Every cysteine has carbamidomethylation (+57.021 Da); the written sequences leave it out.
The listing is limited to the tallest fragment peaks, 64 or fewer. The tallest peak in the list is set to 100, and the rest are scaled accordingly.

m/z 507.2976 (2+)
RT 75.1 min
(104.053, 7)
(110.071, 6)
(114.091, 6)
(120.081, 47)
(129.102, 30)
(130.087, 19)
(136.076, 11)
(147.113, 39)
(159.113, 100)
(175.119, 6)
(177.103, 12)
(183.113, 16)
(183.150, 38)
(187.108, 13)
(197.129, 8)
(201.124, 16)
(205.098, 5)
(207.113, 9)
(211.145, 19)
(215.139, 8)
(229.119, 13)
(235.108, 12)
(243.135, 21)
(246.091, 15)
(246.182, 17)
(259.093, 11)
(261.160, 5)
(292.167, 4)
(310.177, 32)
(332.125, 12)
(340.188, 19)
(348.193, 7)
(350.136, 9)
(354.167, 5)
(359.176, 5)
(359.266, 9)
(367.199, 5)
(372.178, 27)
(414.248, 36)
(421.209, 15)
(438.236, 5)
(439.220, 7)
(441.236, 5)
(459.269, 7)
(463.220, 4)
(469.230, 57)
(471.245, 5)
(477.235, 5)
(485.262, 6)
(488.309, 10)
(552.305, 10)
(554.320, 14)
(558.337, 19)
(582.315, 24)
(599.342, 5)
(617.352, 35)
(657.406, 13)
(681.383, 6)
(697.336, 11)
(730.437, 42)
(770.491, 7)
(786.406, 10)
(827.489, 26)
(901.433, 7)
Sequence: SVPLEEIVK, probability 99%
PTMs: none
Molecular formula: C46H80N10O15
Calculated monoisotopic mass: 1012.5805 Da
Intensity explained: 51%
Bonds covered: 7 of 8
Protein: tRNA-2-methylthio-N(6)-dimethylallyladenosine synthase (miaB, Q8RG43)
Protein positions: 172-180
Measured neutral mass: 1012.581 Da
Peak labels:
159.113,a2
469.230,int(PLEE)
730.437,y6
147.113,y1
414.248,y7++
617.352,y5
129.102,y1-H2O
372.178,int(LEE)
827.489,y7
582.315,int(PLEEI)
130.087,y1-NH3
340.188,int(PLE)
246.182,y2
187.108,b2
488.309,y4
359.266,y3
485.262,int(LEEI)
681.383,int(PLEEIV)
471.245,int(EEIV)
354.167,int(LEE-H2O)
599.342,y5-H2O
Likely also present: LDSFLEYK, 2+, precursor 507.76. Ions: b2 229.119, y2 310.177, y3 439.220, b4 463.220, y4 552.305, y6 786.406, y7 901.433

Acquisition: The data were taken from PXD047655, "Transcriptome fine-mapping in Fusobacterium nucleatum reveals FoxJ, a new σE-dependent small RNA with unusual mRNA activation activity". Biological source: Fusobacterium nucleatum subsp. nucleatum ATCC 23726. Recorded for this sample: strain: ATCC 23726; material: cells; genome: NZ_CP028109.1. Enzyme: trypsin. MS instrument: Orbitrap Fusion | fragmentation: HCD.